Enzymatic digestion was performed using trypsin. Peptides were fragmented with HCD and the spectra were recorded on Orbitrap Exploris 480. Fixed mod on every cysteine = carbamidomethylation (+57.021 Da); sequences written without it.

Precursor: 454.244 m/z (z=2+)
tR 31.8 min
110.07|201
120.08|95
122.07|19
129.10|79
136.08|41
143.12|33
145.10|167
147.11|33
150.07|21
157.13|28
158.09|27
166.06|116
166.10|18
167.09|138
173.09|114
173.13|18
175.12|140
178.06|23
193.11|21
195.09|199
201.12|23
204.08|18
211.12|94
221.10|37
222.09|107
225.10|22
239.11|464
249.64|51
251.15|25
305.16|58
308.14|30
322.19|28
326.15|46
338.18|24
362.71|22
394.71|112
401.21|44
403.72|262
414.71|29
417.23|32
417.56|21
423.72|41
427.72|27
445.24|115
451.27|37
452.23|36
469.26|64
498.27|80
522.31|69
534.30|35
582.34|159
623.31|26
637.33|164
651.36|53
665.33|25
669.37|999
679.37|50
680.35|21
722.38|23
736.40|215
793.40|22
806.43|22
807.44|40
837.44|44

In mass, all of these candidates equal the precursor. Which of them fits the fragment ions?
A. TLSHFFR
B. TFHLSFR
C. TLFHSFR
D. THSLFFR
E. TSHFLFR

Answer: D
Match counts for b and y ions: 5 for A, 5 for B, 4 for C, 9 for D and 6 for E.

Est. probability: 99%
Assigned peaks: {"y5": 669.37, "b2": 239.11, "y6++": 403.72, "imm(H)": 110.07, "y4": 582.34, "y1": 175.12, "precursor-H2O++": 445.24, "y6-H2O++": 394.71, "imm(F)": 120.08, "a2": 211.12, "y3": 469.26, "y2-NH3": 305.16, "y5-H2O": 651.36, "b3": 326.15, "b2-H2O": 221.10, "y3-NH3": 452.23, "b3-H2O": 308.14, "y2": 322.19, "y1-NH3": 158.09, "int(HSL)": 338.18, "int(SL)": 201.12, "int(HS)": 225.10, "y6": 806.43, "int(SL-CO)": 173.13}